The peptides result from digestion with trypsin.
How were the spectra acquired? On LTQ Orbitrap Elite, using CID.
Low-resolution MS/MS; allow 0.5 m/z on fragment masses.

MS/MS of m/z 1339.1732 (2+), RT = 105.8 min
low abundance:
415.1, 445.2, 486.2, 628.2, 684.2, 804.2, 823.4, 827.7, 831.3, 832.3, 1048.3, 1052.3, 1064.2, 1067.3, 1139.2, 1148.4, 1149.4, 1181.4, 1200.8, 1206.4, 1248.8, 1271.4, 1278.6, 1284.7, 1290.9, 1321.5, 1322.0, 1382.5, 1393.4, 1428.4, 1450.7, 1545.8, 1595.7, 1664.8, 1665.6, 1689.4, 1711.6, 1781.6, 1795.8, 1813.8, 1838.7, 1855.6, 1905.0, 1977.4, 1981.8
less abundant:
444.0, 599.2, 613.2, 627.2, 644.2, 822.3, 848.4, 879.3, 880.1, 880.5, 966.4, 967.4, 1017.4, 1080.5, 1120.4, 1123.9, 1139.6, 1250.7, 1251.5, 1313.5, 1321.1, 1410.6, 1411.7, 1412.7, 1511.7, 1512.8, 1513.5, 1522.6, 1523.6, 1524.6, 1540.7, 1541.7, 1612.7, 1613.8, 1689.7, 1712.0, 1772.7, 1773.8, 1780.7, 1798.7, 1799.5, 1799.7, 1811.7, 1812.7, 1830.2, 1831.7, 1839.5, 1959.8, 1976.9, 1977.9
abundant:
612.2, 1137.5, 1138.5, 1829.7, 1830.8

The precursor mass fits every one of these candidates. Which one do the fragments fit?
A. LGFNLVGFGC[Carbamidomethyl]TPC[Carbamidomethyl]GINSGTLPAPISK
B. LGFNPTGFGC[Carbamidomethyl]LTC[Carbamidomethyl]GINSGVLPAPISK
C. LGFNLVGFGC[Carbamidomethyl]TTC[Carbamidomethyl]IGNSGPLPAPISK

Choose C, LGFNLVGFGC[Carbamidomethyl]TTC[Carbamidomethyl]IGNSGPLPAPISK. A count of matched b and y ions gives 13 for A, 7 for B and 23 for C.

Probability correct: 99%
Labelled peaks: 444.0 -> y4, 612.2 -> y6, 822.3 -> y8, 879.3 -> y9, 966.4 -> y10, 1080.5 -> y11, 1137.5 -> y12, 1250.7 -> y13, 1410.6 -> y14, 1511.7 -> y15, 1612.7 -> y16, 1772.7 -> y17, 1829.7 -> y18, 1976.9 -> y19, 1017.4 -> y20^2, 644.2 -> b6, 848.4 -> b8, 1540.7 -> b14, 1711.6 -> b16, 1798.7 -> b17, 1855.6 -> b18, 1120.4 -> y12-NH3, 1595.7 -> y16-NH3, 1811.7 -> y18-H2O, 1812.7 -> y18-NH3, 1959.8 -> y19-NH3, 415.1 -> b4-NH3, 627.2 -> b6-NH3, 684.2 -> b7-NH3, 831.3 -> b8-NH3, 1048.3 -> b10-NH3, 1148.4 -> b11-H2O, 1522.6 -> b14-H2O, 1523.6 -> b14-NH3, 1780.7 -> b17-H2O, 1838.7 -> b18-NH3, 445.2 -> y4 isotope, 613.2 -> y6 isotope, 823.4 -> y8 isotope, 967.4 -> y10 isotope, 1138.5 -> y12 isotope, 1251.5 -> y13 isotope, 1411.7 -> y14 isotope, 1512.8 -> y15 isotope, 1524.6 -> b14-NH3 isotope, 1541.7 -> b14 isotope, 1613.8 -> y16 isotope, 1781.6 -> b17-H2O isotope, 1799.5 -> b17 isotope, 1813.8 -> y18-NH3 isotope